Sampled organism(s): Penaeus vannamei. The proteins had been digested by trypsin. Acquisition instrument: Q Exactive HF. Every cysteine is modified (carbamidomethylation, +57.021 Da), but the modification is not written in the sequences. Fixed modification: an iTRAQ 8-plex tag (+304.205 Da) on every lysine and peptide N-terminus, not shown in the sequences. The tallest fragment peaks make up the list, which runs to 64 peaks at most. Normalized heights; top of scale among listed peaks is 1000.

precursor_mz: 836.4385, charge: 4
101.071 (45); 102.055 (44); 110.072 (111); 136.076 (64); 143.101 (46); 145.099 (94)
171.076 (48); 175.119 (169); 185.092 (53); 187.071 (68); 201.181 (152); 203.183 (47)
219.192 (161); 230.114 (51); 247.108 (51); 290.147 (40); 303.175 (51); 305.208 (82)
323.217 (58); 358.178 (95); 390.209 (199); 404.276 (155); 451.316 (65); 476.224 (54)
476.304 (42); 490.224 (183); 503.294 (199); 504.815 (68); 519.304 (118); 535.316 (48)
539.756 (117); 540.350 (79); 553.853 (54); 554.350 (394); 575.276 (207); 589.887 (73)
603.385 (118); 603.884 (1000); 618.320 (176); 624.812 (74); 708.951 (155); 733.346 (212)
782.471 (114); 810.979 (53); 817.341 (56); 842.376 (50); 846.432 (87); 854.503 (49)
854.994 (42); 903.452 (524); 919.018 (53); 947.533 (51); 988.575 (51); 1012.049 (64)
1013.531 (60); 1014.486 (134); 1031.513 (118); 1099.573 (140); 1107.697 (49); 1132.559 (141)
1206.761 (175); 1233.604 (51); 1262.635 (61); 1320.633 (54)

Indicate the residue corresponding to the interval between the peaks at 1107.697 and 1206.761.
gap=99.064; residue=valine (V); residue mass=99.068

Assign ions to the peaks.
175.119 y1 +R, 303.175 y2 +Q, 390.209 y3 +S, 503.294 y4 +L, 618.320 y5 +D, 733.346 y6 +D, 846.432 y7 +L, 903.452 y8 +G, 1031.513 y9 +Q, 1132.559 y10 +T, 1233.604 y11 +T, 1320.633 y12 +S, 404.276 b1 +V, 519.304 b2 +D, 476.304 b3^2 +K, 504.815 b4^2 +G, 1107.697 b5 +V, 554.350 b5^2, 1206.761 b6 +V, 603.884 b6^2, 708.951 b8^2 +PL, 782.471 b9^2 +M[+15.9949], 810.979 b10^2 +G, 854.503 b11^2 +S, 919.018 b12^2 +E, 947.533 b13^2 +G, 1012.049 b14^2 +E, 358.178 y6-H2O^2, 1014.486 y9-NH3, 187.071 internal-EG, 230.114 internal-TQ, 101.071 imm. Q, 102.055 imm. E

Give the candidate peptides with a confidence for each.
1. VDKGVVPLM[+15.9949]GSEGESTTQGLDDLSQR, 99%

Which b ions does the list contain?
b1, b2, b3, b4, b5, b6, b8, b9, b10, b11, b12, b13 and b14.

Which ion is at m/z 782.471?
The peak at m/z 782.471 is b9^2: the first 9 residues (VDKGVVPLM), charge 2+.

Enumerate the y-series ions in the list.
y1, y2, y3, y4, y5, y6, y7, y8, y9, y10, y11 and y12.

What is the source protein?
Fructose-bisphosphate aldolase (C7M84_007123, A0A3R7PR20), residues 228 to 253; it is shared, with other genes numbering 2.